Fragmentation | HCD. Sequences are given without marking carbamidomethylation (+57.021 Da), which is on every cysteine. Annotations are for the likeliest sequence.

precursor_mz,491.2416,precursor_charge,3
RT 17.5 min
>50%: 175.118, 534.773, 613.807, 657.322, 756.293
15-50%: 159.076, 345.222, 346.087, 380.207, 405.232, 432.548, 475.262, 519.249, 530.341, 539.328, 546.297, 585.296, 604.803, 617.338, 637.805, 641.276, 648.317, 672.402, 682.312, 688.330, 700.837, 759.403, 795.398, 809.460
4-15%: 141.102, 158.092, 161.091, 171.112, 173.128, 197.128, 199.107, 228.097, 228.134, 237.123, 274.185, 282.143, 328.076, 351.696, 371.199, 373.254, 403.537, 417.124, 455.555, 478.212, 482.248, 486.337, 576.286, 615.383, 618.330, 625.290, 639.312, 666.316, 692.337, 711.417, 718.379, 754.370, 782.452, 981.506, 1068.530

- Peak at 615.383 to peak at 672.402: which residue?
  The peaks are 57.019 apart, matching glycine (G) with residue mass 57.021.

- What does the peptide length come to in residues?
  The peptide has 15 residues.

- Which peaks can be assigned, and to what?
  175.118 = y1 | 274.185 = y2 | 373.254 = y3 | 486.337 = y4 | 615.383 = y5 | 672.402 = y6 | 809.460 = y7 | 405.232 = y7(2+) | 981.506 = y9 | 1068.530 = y10 | 534.773 = y10(2+) | 585.296 = y11(2+) | 613.807 = y12(2+) | 657.322 = y13(2+) | 700.837 = y14(2+) | 159.076 = b2 | 158.092 = y1-NH3 | 482.248 = y9-H2O(2+) | 576.286 = y11-H2O(2+) | 604.803 = y12-H2O(2+) | 648.317 = y13-H2O(2+) | 228.097 = b3-H2O

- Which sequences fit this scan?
  ASSGTSGDHGELVVR
Chance of being right: 99%

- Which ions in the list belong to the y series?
  y1, y2, y3, y4, y5, y6, y7, y9, y10, y11, y12, y13 and y14.

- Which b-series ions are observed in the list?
  b2.

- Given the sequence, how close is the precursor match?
  Calculation gives m/z 491.2427, hence an error of -2.2 ppm.

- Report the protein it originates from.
  Elongation factor 1-delta (EEF1D, P29692), residues 69 to 83.